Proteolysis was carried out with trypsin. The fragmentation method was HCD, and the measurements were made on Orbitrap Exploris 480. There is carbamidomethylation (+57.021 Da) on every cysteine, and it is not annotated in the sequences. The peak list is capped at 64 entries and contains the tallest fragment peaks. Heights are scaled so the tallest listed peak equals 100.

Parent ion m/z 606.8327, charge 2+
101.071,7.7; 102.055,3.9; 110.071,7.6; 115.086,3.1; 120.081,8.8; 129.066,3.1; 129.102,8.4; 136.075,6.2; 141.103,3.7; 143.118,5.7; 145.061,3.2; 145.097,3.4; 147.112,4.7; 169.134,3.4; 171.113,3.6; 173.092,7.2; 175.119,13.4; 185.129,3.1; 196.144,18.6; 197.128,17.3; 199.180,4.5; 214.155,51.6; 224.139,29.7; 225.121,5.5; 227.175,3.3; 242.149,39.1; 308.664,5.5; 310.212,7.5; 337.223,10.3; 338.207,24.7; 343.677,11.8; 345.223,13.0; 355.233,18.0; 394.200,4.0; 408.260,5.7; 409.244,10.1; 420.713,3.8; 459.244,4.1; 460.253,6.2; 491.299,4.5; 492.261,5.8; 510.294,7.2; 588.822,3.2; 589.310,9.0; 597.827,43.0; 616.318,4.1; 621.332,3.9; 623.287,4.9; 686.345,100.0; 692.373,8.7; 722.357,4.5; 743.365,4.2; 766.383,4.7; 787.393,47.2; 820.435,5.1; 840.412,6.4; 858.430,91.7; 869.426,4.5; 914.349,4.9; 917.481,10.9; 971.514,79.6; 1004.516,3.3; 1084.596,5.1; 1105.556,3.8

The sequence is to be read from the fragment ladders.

For precursor m/z 606.8327 and charge 2+: neutral mass 1211.651 Da.

From a start of water plus a proton (19.018), the y ions read from the C-terminal end:
y1 175.119: +156.101 = R
y3 345.223: +170.104 = tentatively A + V, or G + L/I, order unknown
y4 460.253: +115.030 = D
y6 686.345: +226.092 = tentatively E + P, order unknown
y7 787.393: +101.048 = T
y8 858.430: +71.037 = A
y9 971.514: +113.084 = L/I
y10 1084.596: +113.082 = L/I
From the final y ion to the whole peptide (MH+): 128.06 = Q

In the b series, reading runs from the N-terminus and begins at a proton (1.007):
b2 242.149: +241.142 = tentatively L/I + Q, order unknown
b3 355.233: +113.084 = L/I

These singly charged ions give only part of the sequence: QLLAT[226.092 Da]D[170.104 Da]R. Any L could be I.

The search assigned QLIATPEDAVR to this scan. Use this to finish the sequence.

226.092: PE, 226.095 by calculation
170.104: AV, 170.106 by calculation
Whole peptide: calculated 1211.651 Da, measured 1211.651.

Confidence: confident, 99%
Assigned peaks:
| m/z | ion |
|---|---|
| 101.071 | a(1) |
| 102.055 | imm(E) |
| 143.118 | internal AV-CO |
| 145.097 | internal AT-CO |
| 171.113 | internal AV |
| 173.092 | internal AT |
| 175.119 | y(1) |
| 185.129 | internal IA |
| 199.180 | internal LI-CO |
| 214.155 | a(2) |
| 224.139 | b(2)-H2O |
| 225.121 | b(2)-NH3 |
| 227.175 | internal LI |
| 242.149 | b(2) |
| 337.223 | b(3)-H2O |
| 338.207 | b(3)-NH3 |
| 343.677 | y(6)++ |
| 345.223 | y(3) |
| 355.233 | b(3) |
| 394.200 | y(7)++ |
| 408.260 | b(4)-H2O |
| 409.244 | b(4)-NH3 |
| 420.713 | y(8)-H2O++ |
| 460.253 | y(4) |
| 510.294 | b(5)-NH3 |
| 597.827 | parent-H2O++ |
| 686.345 | y(6) |
| 787.393 | y(7) |
| 840.412 | y(8)-H2O |
| 858.430 | y(8) |
| 971.514 | y(9) |
| 1084.596 | y(10) |
Another precursor seems to contribute: HLVHEVTSPQAFEGLR, 3+, precursor 607.32. Ions: b(5) 616.318, y(5) 621.332, y(6) 692.373, y(7) 820.435, y(8) 917.481, y(9) 1004.516, y(10) 1105.556